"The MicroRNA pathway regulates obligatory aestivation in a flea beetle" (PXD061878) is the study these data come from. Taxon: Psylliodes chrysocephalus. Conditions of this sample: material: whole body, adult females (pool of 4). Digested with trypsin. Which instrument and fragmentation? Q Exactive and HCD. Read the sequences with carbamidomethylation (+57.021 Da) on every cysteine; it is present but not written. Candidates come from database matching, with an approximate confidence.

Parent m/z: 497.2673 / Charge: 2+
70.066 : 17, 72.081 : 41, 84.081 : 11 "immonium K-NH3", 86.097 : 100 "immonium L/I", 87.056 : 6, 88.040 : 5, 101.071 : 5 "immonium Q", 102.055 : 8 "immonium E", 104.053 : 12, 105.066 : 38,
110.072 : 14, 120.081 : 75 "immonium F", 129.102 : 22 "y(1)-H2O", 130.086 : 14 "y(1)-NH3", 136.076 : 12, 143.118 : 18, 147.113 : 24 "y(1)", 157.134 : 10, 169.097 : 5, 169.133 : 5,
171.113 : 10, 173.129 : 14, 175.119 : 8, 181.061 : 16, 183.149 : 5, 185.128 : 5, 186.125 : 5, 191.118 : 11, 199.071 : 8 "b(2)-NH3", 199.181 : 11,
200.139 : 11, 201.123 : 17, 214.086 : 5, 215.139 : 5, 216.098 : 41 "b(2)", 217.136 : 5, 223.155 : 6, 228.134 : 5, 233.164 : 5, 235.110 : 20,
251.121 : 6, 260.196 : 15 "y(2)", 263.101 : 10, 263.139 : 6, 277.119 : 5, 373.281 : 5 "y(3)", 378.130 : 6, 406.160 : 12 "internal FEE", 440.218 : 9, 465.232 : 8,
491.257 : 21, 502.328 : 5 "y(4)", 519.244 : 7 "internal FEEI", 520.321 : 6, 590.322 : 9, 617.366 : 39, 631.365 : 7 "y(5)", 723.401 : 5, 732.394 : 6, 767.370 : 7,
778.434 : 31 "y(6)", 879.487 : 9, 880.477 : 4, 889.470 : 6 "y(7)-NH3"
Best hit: SQFEEILK, probability 0.99
PTMs: none | Calculated monoisotopic mass: 992.5179 Da | Mass error: +2.2 ppm | Matched intensity: 44% | Bond coverage: 6 of 7 | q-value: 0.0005 | Protein: Neprilysin-2 (PSYICH_LOCUS11188, A0A9P0D6K2) | Protein positions: 470-477 | Observed mass: 992.520 Da